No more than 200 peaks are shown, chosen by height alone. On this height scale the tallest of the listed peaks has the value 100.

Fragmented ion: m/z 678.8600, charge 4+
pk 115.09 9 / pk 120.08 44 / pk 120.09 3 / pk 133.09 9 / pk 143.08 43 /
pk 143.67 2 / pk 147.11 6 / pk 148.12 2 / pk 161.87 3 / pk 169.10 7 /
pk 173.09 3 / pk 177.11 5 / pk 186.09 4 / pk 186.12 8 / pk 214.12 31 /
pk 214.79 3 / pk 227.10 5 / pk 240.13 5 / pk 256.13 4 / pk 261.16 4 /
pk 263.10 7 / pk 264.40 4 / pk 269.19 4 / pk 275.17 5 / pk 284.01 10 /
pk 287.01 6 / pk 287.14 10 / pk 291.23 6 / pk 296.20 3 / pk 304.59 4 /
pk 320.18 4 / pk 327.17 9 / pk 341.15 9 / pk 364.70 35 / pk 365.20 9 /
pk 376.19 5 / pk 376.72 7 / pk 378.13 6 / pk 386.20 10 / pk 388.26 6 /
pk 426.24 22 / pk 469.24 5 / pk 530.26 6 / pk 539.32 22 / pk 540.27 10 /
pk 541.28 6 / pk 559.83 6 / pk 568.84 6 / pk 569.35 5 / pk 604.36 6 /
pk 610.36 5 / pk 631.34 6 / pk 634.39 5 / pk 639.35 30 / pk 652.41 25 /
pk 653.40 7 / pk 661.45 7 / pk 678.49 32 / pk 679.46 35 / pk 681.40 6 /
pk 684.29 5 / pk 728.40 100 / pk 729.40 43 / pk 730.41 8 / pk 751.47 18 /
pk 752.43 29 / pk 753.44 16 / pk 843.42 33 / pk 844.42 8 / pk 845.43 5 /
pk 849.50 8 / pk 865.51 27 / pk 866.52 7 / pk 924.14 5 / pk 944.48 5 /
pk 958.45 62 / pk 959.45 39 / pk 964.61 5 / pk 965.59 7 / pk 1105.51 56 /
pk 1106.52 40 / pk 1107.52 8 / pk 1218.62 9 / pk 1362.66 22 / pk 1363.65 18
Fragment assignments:
y1 147.11
y2 275.17
y3 388.26
y5 631.34
y6 728.40
y6²⁺ 364.70
y7 843.42
y8 958.45
y9 1105.51
y10 1218.62
y12 1362.66
b2 143.08
b3 214.12
b6 469.24
b7 540.27
b8 639.35
b9 752.43
b10 865.51
a2 115.09
a3 186.12
int(AP) 169.10
int(TA) 173.09
int(PE) 227.10
int(AAP) 240.13
int(PGT) 256.13
int(LF) 261.16
int(FD) 263.10
int(APGT) 327.17
int(PEN) 341.15
int(FDD) 378.13
int(PGTAV) 426.24
int(PGTAVL) 539.32
immonium F 120.08
y6²⁺ 13C 365.20
y6 13C 729.40
b9 13C 753.44
y7 13C 844.42
y7 13C2 845.43
b10 13C 866.52
y8 13C 959.45
y9 13C 1106.52
y9 13C2 1107.52
y12 13C 1363.65
Match: AAAPGTAVLLVTAN(+0.98)VGSLFDDPENLQK
Conf.: fairly high, 85%
Alternative assignments: AAAPGTAVLLVTANVGSLFDDPENLQK with an M+1 precursor - very low, 15%
Modified residues: deamidation on N14; Intensity explained: 73%; Bond coverage: 17 of 26; Protein: Inositol polyphosphate-5-phosphatase A (INPP5A, Q14642); Residues: 5-31; Taxon: Homo sapiens; Precursor neutral mass: 2711.411 Da

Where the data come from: The analysed material came from Homo sapiens. Enzymatic digestion was performed using trypsin. Ions fragmented via HCD.